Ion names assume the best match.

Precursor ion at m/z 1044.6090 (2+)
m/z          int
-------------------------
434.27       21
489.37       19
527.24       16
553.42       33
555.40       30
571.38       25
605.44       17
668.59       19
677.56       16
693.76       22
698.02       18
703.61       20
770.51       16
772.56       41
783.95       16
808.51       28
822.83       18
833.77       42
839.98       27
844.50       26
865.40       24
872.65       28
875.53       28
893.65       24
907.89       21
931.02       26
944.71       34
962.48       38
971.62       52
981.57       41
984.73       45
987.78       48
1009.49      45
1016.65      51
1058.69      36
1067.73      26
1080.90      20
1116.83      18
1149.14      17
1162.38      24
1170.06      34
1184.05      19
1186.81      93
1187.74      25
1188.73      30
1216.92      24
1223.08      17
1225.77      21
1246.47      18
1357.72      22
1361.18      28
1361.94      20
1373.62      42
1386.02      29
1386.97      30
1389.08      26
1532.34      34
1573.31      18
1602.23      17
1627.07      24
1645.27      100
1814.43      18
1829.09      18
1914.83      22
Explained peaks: -
Interpretation: unidentified
Measured neutral mass: 2087.203 Da

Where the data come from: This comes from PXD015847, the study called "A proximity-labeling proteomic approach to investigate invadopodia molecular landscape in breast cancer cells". The origin of the sample is Homo sapiens. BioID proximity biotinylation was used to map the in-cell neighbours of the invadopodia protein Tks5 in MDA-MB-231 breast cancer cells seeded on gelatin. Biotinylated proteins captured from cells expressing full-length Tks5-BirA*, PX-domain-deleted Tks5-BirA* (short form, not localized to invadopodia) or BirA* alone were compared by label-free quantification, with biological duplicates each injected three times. Recorded for this sample: strain: MDA-MB-231; material: cells; extract: avidin pulldown of biotinylated proteins. Proteolysis: trypsin. Spectrometer: LTQ Orbitrap Velos. Fragments were measured at unit resolution, so match them within 0.5 m/z.